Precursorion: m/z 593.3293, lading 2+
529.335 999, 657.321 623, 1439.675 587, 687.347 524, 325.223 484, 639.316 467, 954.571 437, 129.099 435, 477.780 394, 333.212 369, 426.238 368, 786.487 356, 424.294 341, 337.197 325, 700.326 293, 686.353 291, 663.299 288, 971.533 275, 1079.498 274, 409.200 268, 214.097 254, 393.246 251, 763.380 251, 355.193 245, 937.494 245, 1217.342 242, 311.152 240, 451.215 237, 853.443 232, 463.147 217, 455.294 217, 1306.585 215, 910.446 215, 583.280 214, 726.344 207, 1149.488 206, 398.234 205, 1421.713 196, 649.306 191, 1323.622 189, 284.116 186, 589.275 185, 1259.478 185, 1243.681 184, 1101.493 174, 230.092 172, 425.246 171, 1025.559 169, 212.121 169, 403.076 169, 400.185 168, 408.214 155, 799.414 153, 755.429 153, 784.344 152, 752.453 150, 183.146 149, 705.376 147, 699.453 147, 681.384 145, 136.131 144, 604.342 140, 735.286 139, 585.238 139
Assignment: SGSPASGIPVKVS
P(correct): 90%
Modifications: none
Monoisotopic mass: 1184.6401 Da
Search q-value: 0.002
Explained peaks:
529.335 999 y5, 657.321 623 b8, 1439.675 587 unassigned, 687.347 524 unassigned, 325.223 484 int(PVK), 639.316 467 b8-H2O, 954.571 437 y10, 129.099 435 unassigned, 477.780 394 y10++, 333.212 369 y3, 426.238 368 int(PASGI), 786.487 356 y8, 424.294 341 int(PVKV), 337.197 325 unassigned, 700.326 293 unassigned, 686.353 291 unassigned, 663.299 288 unassigned, 971.533 275 unassigned, 1079.498 274 unassigned, 409.200 268 unassigned, 214.097 254 unassigned, 393.246 251 unassigned, 763.380 251 unassigned, 355.193 245 int(SGIP), 937.494 245 unassigned, 1217.342 242 unassigned, 311.152 240 unassigned, 451.215 237 unassigned, 853.443 232 b10, 463.147 217 unassigned, 455.294 217 unassigned, 1306.585 215 unassigned, 910.446 215 unassigned, 583.280 214 unassigned, 726.344 207 unassigned, 1149.488 206 unassigned, 398.234 205 unassigned, 1421.713 196 unassigned, 649.306 191 unassigned, 1323.622 189 unassigned, 284.116 186 unassigned, 589.275 185 unassigned, 1259.478 185 unassigned, 1243.681 184 unassigned, 1101.493 174 unassigned, 230.092 172 unassigned, 425.246 171 unassigned, 1025.559 169 unassigned, 212.121 169 unassigned, 403.076 169 unassigned, 400.185 168 b5, 408.214 155 unassigned, 799.414 153 unassigned, 755.429 153 unassigned, 784.344 152 unassigned, 752.453 150 unassigned, 183.146 149 unassigned, 705.376 147 unassigned, 699.453 147 y7, 681.384 145 unassigned, 136.131 144 unassigned, 604.342 140 unassigned, 735.286 139 unassigned, 585.238 139 unassigned

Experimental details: Source species: Homo sapiens. Sample conditions: run type: fraction series; strain: IHW09052; material: HLA-homozygous B lymphoblastoid cells; medium: RPMI with 15% fetal bovine serum and sodium pyruvate; extract: HLA-DQ-bound peptides (SPVL3 antibody affinity eluate); fraction: RP-HPLC fraction 18. The peptides were analyzed without enzymatic digestion. Measurements were performed with TripleTOF 5600 as the instrument.